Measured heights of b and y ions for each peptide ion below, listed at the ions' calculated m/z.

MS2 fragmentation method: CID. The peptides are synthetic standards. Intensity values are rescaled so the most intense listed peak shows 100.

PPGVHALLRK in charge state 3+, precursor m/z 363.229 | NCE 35
[147.113, 1] = y(1)
[152.111, 1] = y(2)++
[195.113, 1] = b(2)
[208.653, 1] = y(3)++
[244.634, 38] = b(5)++
[252.134, 1] = b(3)
[265.195, 3] = y(4)++
[280.153, 20] = b(6)++
[300.713, 26] = y(5)++
[303.214, 2] = y(2)
[336.695, 6] = b(7)++
[351.203, 12] = b(4)
[369.243, 3] = y(6)++
[393.237, 1] = b(8)++
[416.298, 17] = y(3)
[418.777, 1] = y(7)++
[447.288, 11] = y(8)++
[471.288, 5] = b(9)++
[488.262, 21] = b(5)
[495.814, 100] = y(9)++
[529.382, 18] = y(4)
[559.299, 4] = b(6)
[600.419, 15] = y(5)
[672.383, 1] = b(7)
[737.478, 2] = y(6)
[785.467, 1] = b(8)
[836.547, 1] = y(7)
[893.568, 1] = y(8)

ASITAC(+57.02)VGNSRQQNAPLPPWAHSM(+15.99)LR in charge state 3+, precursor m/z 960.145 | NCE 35
[272.160, 1] = b(3)
[288.203, 1] = y(2)
[330.168, 1] = y(5)++
[365.687, 3] = y(6)++
[373.208, 6] = b(4)
[435.238, 2] = y(3)
[444.245, 4] = b(5)
[507.253, 8] = y(8)++
[522.270, 8] = y(4)
[555.779, 100] = y(9)++
[559.275, 4] = b(11)++
[604.276, 5] = b(6)
[612.321, 5] = y(10)++
[623.304, 7] = b(12)++
[659.329, 10] = y(5)
[660.848, 8] = y(11)++
[687.333, 9] = b(13)++
[696.366, 18] = y(12)++
[703.344, 3] = b(7)
[730.366, 13] = y(6)
[744.355, 6] = b(14)++
[753.388, 14] = y(13)++
[760.366, 12] = b(8)
[779.873, 20] = b(15)++
[817.417, 10] = y(14)++
[828.400, 28] = b(16)++
[874.409, 14] = b(9)
[881.446, 9] = y(15)++
[884.942, 57] = b(17)++
[916.446, 53] = y(7)
[933.468, 43] = b(18)++
[959.497, 1] = y(16)++
[981.994, 6] = b(19)++
[1003.013, 10] = y(17)++
[1013.499, 16] = y(8)
[1060.034, 14] = y(18)++
[1088.545, 45] = y(19)++
[1110.551, 79] = y(9)
[1110.553, 79] = b(21)++
[1117.542, 5] = b(11)
[1179.082, 57] = b(22)++
[1218.095, 22] = y(21)++
[1222.598, 12] = b(23)++
[1223.635, 11] = y(10)
[1245.600, 13] = b(12)
[1253.613, 29] = y(22)++
[1304.137, 10] = y(23)++
[1320.688, 33] = y(11)
[1352.658, 17] = b(25)++
[1360.679, 3] = y(24)++
[1373.659, 6] = b(13)
[1391.725, 7] = y(12)
[1487.702, 8] = b(14)
[1505.768, 1] = y(13)
[1558.739, 14] = b(15)
[1633.827, 2] = y(14)
[1655.792, 1] = b(16)
[1761.885, 1] = y(15)
[1768.876, 21] = b(17)

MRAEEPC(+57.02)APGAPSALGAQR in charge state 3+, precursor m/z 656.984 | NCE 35
[216.122, 1] = y(4)++
[288.149, 1] = b(2)
[303.178, 1] = y(2)
[308.182, 1] = y(6)++
[309.139, 1] = b(5)++
[357.666, 1] = b(6)++
[359.186, 1] = b(3)
[374.215, 2] = y(3)
[400.225, 19] = y(8)++
[431.236, 12] = y(4)
[435.743, 2] = y(9)++
[437.681, 3] = b(7)++
[464.254, 1] = y(10)++
[473.199, 22] = b(8)++
[488.229, 1] = b(4)
[512.780, 49] = y(11)++
[521.726, 3] = b(9)++
[544.320, 6] = y(5)
[548.299, 5] = y(12)++
[550.237, 6] = b(10)++
[585.755, 100] = b(11)++
[615.357, 5] = y(6)
[617.271, 7] = b(5)
[634.282, 3] = b(12)++
[676.841, 9] = y(14)++
[677.798, 4] = b(13)++
[702.389, 4] = y(7)
[713.316, 7] = b(14)++
[714.324, 2] = b(6)
[769.858, 16] = b(15)++
[799.442, 63] = y(8)
[833.887, 1] = b(17)++
[841.402, 1] = y(17)++
[870.479, 3] = y(9)
[874.355, 4] = b(7)
[897.917, 1] = b(18)++
[919.452, 1] = y(18)++
[927.501, 4] = y(10)
[945.392, 35] = b(8)
[1024.553, 21] = y(11)
[1042.444, 1] = b(9)
[1095.591, 1] = y(12)
[1099.466, 1] = b(10)
[1170.503, 10] = b(11)
[1255.621, 1] = y(13)
[1354.588, 1] = b(13)
[1425.625, 1] = b(14)

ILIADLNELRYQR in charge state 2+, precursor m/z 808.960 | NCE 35
[227.175, 1] = b(2)
[303.178, 1] = y(2)
[340.259, 2] = b(3)
[411.297, 1] = b(4)
[432.738, 1] = y(6)++
[466.241, 6] = y(3)
[489.759, 2] = y(7)++
[526.324, 3] = b(5)
[546.301, 100] = y(8)++
[576.343, 1] = b(10)++
[603.815, 5] = y(9)++
[622.342, 1] = y(4)
[639.333, 5] = y(10)++
[639.408, 5] = b(6)
[695.875, 5] = y(11)++
[721.904, 1] = b(12)++
[735.426, 12] = y(5)
[752.418, 4] = y(12)++
[753.451, 1] = b(7)
[864.469, 1] = y(6)
[882.493, 3] = b(8)
[978.512, 2] = y(7)
[995.577, 1] = b(9)
[1091.596, 3] = y(8)
[1151.678, 6] = b(10)
[1206.623, 1] = y(9)
[1277.660, 1] = y(10)
[1314.742, 2] = b(11)
[1390.744, 1] = y(11)
[1442.800, 10] = b(12)
[1503.828, 1] = y(12)

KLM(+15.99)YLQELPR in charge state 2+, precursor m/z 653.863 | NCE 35
[242.186, 9] = b(2)
[272.172, 39] = y(2)
[321.682, 1] = y(5)++
[333.188, 1] = b(5)++
[378.224, 1] = y(6)++
[385.256, 56] = y(3)
[389.222, 7] = b(3)
[397.217, 1] = b(6)++
[514.298, 31] = y(4)
[518.281, 1] = b(8)++
[533.273, 6] = y(8)++
[552.285, 8] = b(4)
[566.807, 1] = b(9)++
[589.816, 16] = y(9)++
[642.357, 70] = y(5)
[665.369, 10] = b(5)
[755.441, 59] = y(6)
[793.428, 6] = b(6)
[918.504, 100] = y(7)
[922.470, 26] = b(7)
[1035.554, 30] = b(8)
[1065.540, 66] = y(8)
[1132.607, 2] = b(9)
[1178.624, 46] = y(9)

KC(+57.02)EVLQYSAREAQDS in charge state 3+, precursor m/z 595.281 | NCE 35
[221.077, 5] = y(2)
[259.126, 1] = b(4)++
[289.133, 1] = b(2)
[315.668, 1] = b(5)++
[349.135, 5] = y(3)
[353.162, 1] = y(6)++
[379.697, 4] = b(6)++
[388.680, 2] = y(7)++
[418.175, 1] = b(3)
[420.173, 2] = y(4)
[432.196, 2] = y(8)++
[461.229, 8] = b(7)++
[504.745, 8] = b(8)++
[517.244, 5] = b(4)
[540.263, 4] = b(9)++
[549.215, 5] = y(5)
[577.757, 21] = y(10)++
[618.314, 14] = b(10)++
[630.328, 5] = b(5)
[634.299, 1] = y(11)++
[682.835, 8] = b(11)++
[683.833, 3] = y(12)++
[705.316, 4] = y(6)
[718.354, 52] = b(12)++
[748.355, 1] = y(13)++
[758.387, 10] = b(6)
[776.353, 5] = y(7)
[782.383, 100] = b(13)++
[828.370, 7] = y(14)++
[839.896, 32] = b(14)++
[863.385, 3] = y(8)
[921.450, 3] = b(7)
[1008.482, 2] = b(8)
[1026.449, 3] = y(9)
[1079.519, 1] = b(9)
[1154.507, 1] = y(10)
[1435.700, 1] = b(12)

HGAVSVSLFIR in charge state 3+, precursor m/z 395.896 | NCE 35
[175.119, 5] = y(1)
[183.100, 1] = b(4)++
[195.088, 1] = b(2)
[218.139, 3] = y(3)++
[266.125, 1] = b(3)
[274.681, 12] = y(4)++
[276.150, 8] = b(6)++
[288.203, 13] = y(2)
[318.197, 44] = y(5)++
[319.666, 21] = b(7)++
[365.193, 2] = b(4)
[376.208, 34] = b(8)++
[411.248, 1] = y(7)++
[435.271, 100] = y(3)
[449.743, 17] = b(9)++
[452.225, 12] = b(5)
[496.300, 1] = y(9)++
[506.285, 4] = b(10)++
[524.811, 1] = y(10)++
[548.355, 18] = y(4)
[551.294, 29] = b(6)
[635.388, 28] = y(5)
[638.326, 13] = b(7)
[734.456, 1] = y(6)
[751.410, 4] = b(8)
[898.478, 1] = b(9)

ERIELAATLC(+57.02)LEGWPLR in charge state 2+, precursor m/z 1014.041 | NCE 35
[286.151, 5] = b(2)
[385.256, 12] = y(3)
[399.235, 5] = b(3)
[499.287, 7] = b(9)++
[515.761, 3] = y(8)++
[528.278, 24] = b(4)
[571.335, 8] = y(4)
[579.303, 6] = b(10)++
[628.357, 98] = y(5)
[641.362, 13] = b(5)
[658.345, 5] = y(11)++
[693.864, 6] = y(12)++
[700.366, 6] = b(12)++
[712.399, 20] = b(6)
[750.406, 3] = y(13)++
[757.399, 15] = y(6)
[783.436, 19] = b(7)
[814.927, 17] = y(14)++
[821.917, 12] = b(14)++
[870.443, 33] = b(15)++
[870.483, 33] = y(7)
[871.469, 11] = y(15)++
[884.484, 23] = b(8)
[997.568, 79] = b(9)
[1030.514, 23] = y(8)
[1143.598, 24] = y(9)
[1157.598, 17] = b(10)
[1244.646, 20] = y(10)
[1270.682, 27] = b(11)
[1315.683, 40] = y(11)
[1386.720, 36] = y(12)
[1399.725, 100] = b(12)
[1456.746, 20] = b(13)
[1499.804, 41] = y(13)
[1628.846, 4] = y(14)
[1642.826, 34] = b(14)
[1739.879, 2] = b(15)
[1741.931, 15] = y(15)
[1852.963, 20] = b(16)
[1898.032, 1] = y(16)

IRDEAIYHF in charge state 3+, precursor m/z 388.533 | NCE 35
[152.076, 1] = y(2)++
[166.086, 29] = y(1)
[193.113, 1] = b(3)++
[233.608, 4] = y(3)++
[257.635, 7] = b(4)++
[270.192, 8] = b(2)
[290.150, 43] = y(4)++
[293.153, 36] = b(5)++
[303.145, 3] = y(2)
[325.668, 6] = y(5)++
[349.695, 28] = b(6)++
[385.219, 1] = b(3)
[431.227, 2] = b(7)++
[447.703, 1] = y(7)++
[466.208, 100] = y(3)
[499.756, 13] = b(8)++
[514.262, 12] = b(4)
[525.754, 4] = y(8)++
[579.293, 44] = y(4)
[585.299, 68] = b(5)
[650.330, 3] = y(5)
[698.383, 2] = b(6)

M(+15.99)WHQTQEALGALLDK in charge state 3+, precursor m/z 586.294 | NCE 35
[188.116, 1] = y(3)++
[262.140, 5] = y(2)
[280.176, 1] = y(5)++
[300.123, 1] = b(4)++
[334.122, 1] = b(2)
[350.647, 1] = b(5)++
[365.229, 6] = y(7)++
[375.224, 8] = y(3)
[400.747, 2] = y(8)++
[414.677, 6] = b(6)++
[465.269, 5] = y(9)++
[471.181, 4] = b(3)
[479.198, 19] = b(7)++
[488.308, 8] = y(4)
[514.716, 48] = b(8)++
[529.298, 8] = y(10)++
[559.345, 18] = y(5)
[571.258, 82] = b(9)++
[579.822, 3] = y(11)++
[599.769, 8] = b(10)++
[616.366, 100] = y(6)
[635.288, 13] = b(11)++
[691.830, 7] = b(12)++
[700.287, 4] = b(5)
[712.381, 1] = y(13)++
[729.451, 29] = y(7)
[748.372, 9] = b(13)++
[800.488, 13] = y(8)
[805.420, 5] = y(14)++
[805.885, 5] = b(14)++
[828.346, 5] = b(6)
[929.530, 9] = y(9)
[957.388, 3] = b(7)
[1028.425, 8] = b(8)
[1057.589, 1] = y(10)
[1141.510, 1] = b(9)
[1158.636, 1] = y(11)
[1269.568, 1] = b(11)

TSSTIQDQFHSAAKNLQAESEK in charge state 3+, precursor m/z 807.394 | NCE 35
[246.619, 1] = y(4)++
[276.119, 1] = b(3)
[276.155, 1] = y(2)
[346.167, 1] = y(6)++
[363.187, 4] = y(3)
[377.167, 2] = b(4)
[459.730, 1] = y(8)++
[490.251, 4] = b(5)
[492.230, 2] = y(4)
[523.777, 3] = y(9)++
[559.296, 5] = y(10)++
[563.267, 5] = y(5)
[594.815, 2] = y(11)++
[616.781, 3] = b(11)++
[618.309, 3] = b(6)
[638.331, 16] = y(12)++
[652.299, 2] = b(12)++
[687.818, 1] = b(13)++
[691.326, 6] = y(6)
[706.860, 12] = y(13)++
[733.336, 18] = b(7)
[751.865, 5] = b(14)++
[844.424, 25] = y(15)++
[861.395, 1] = b(8)
[865.429, 4] = b(16)++
[901.937, 53] = y(16)++
[918.453, 11] = y(8)
[929.458, 4] = b(17)++
[964.977, 4] = b(18)++
[965.966, 100] = y(17)++
[1008.463, 5] = b(9)
[1022.508, 53] = y(18)++
[1029.498, 5] = b(19)++
[1046.548, 6] = y(9)
[1073.014, 37] = b(20)++
[1073.032, 37] = y(19)++
[1116.548, 56] = y(20)++
[1117.585, 7] = y(10)
[1137.535, 7] = b(21)++
[1145.522, 6] = b(10)
[1160.064, 12] = y(21)++
[1188.622, 2] = y(11)
[1232.554, 1] = b(11)
[1275.654, 1] = y(12)
[1303.591, 1] = b(12)
[1374.628, 3] = b(13)
[1412.713, 1] = y(13)
[1502.723, 1] = b(14)
[1559.781, 1] = y(14)
[1616.766, 1] = b(15)

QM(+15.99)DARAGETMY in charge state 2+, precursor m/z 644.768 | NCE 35
[182.081, 3] = y(1)
[276.101, 2] = b(2)
[313.122, 8] = y(2)
[345.155, 10] = b(6)++
[391.128, 2] = b(3)
[414.169, 10] = y(3)
[414.189, 10] = y(7)++
[438.187, 1] = b(8)++
[449.708, 1] = y(8)++
[488.711, 11] = b(9)++
[507.221, 4] = y(9)++
[543.212, 3] = y(4)
[554.232, 100] = b(10)++
[600.233, 22] = y(5)
[618.266, 32] = b(5)
[671.271, 5] = y(6)
[689.304, 3] = b(6)
[746.325, 2] = b(7)
[827.372, 7] = y(7)
[875.368, 12] = b(8)
[898.409, 6] = y(8)
[976.415, 6] = b(9)
[1013.436, 6] = y(9)
[1107.456, 12] = b(10)
[1160.471, 3] = y(10)